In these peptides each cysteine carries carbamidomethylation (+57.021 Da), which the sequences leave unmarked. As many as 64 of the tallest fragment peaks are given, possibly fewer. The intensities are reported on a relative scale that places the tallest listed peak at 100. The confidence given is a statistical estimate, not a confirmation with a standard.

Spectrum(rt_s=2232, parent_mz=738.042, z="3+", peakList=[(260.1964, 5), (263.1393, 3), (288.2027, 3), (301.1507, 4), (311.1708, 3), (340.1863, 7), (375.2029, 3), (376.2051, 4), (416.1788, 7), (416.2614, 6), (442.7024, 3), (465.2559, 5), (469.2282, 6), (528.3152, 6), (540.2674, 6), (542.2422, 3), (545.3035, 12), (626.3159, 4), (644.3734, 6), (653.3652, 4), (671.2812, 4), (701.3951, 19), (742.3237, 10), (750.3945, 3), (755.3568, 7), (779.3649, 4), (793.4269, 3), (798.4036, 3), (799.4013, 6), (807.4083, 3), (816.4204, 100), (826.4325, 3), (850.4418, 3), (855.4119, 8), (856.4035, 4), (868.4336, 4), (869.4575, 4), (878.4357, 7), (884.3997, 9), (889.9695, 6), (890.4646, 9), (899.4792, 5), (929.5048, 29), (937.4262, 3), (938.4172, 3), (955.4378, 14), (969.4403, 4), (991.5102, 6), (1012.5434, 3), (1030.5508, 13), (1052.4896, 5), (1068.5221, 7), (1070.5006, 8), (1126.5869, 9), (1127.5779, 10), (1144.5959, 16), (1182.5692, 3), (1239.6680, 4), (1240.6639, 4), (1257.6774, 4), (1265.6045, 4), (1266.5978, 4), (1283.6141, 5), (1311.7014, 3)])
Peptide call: NVSDPLEEALNTLN(deam)GVEQLR
Est. probability: 99%
Chemical formula: C93H154N26O36; Backbone bonds with an ion: 16 of 19; From protein: RND transporter, hydrophobe/amphiphile efflux-1 (HAE1) family (MXAN_2967, Q1D847); Position in protein: 60-79; Protein's organism: Myxococcus xanthus; Neutral mass: 2211.104 Da; Order not shown by the fragments: N1-S3, L19-R20
Matched peaks:
y2: 288.2027
y3: 416.2614
y4: 545.3035
y5: 644.3734
y6: 701.3951
y7: 816.4204
y8: 929.5048
y8^2: 465.2559
y9: 1030.5508
y10: 1144.5959
y11: 1257.6774
y15^2: 850.4418
b3: 301.1507
b4: 416.1788
b6: 626.3159
b7: 755.3568
b8: 884.3997
b9: 955.4378
b10: 1068.5221
b11: 1182.5692
b12: 1283.6141
y7-18: 798.4036
y7-17: 799.4013
y9-18: 1012.5434
y10-18: 1126.5869
y10-17: 1127.5779
y11-18: 1239.6680
y11-17: 1240.6639
y12-17: 1311.7014
y16-18^2: 889.9695
y16-17^2: 890.4646
b9-18: 937.4262
b9-17: 938.4172
b12-18: 1265.6045
a8: 856.4035
internal-PLE: 340.1863
internal-PLEE: 469.2282
internal-PLEEA: 540.2674
b12-18 M+1: 1266.5978

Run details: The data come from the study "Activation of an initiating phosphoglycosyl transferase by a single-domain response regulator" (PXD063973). Organism: Myxococcus xanthus DK 1622. Experimental condition: strain: DK1622 background; material: cells. Protease: trypsin. The peptide ions were fragmented by HCD; the mass spectrometer was Orbitrap Exploris 480.